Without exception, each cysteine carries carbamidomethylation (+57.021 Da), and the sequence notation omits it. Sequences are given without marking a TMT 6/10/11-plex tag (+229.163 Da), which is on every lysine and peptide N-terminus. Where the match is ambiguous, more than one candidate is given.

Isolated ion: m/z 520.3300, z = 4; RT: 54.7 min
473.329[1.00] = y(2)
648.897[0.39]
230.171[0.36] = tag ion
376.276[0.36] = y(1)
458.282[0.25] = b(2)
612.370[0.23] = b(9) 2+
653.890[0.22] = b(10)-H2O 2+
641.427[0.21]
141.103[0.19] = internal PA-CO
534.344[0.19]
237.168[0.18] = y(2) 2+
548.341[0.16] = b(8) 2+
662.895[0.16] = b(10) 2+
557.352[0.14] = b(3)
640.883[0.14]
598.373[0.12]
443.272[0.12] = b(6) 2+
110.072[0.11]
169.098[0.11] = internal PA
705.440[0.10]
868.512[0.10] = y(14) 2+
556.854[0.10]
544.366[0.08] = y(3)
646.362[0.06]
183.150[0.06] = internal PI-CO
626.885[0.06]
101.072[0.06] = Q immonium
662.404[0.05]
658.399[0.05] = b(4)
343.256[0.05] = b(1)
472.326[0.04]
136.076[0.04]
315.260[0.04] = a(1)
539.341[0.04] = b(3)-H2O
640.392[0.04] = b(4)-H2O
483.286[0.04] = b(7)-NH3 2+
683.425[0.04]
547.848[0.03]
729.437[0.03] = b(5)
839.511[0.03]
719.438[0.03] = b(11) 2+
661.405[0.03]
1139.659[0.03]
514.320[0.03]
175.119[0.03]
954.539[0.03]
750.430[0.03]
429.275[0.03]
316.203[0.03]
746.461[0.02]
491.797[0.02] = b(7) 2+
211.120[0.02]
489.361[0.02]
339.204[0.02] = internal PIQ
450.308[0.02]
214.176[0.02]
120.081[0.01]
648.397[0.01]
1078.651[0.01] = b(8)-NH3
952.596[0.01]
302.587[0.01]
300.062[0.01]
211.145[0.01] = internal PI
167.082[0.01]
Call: LDVTARPIQTLPAPK - 0.90
Modified residues: only the fixed ones | Monoisotopic mass: 2077.2665 Da | Precursor error: +11.7 ppm | Explained intensity: 66% | Backbone bonds with an ion: 14 of 14 | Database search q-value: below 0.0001 | Organism: Mus musculus | Measured neutral mass: 2077.291 Da

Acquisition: Source species: Mus musculus. Sample conditions: material: skeletal muscle. Protease: trypsin. The instrument was Q Exactive HF.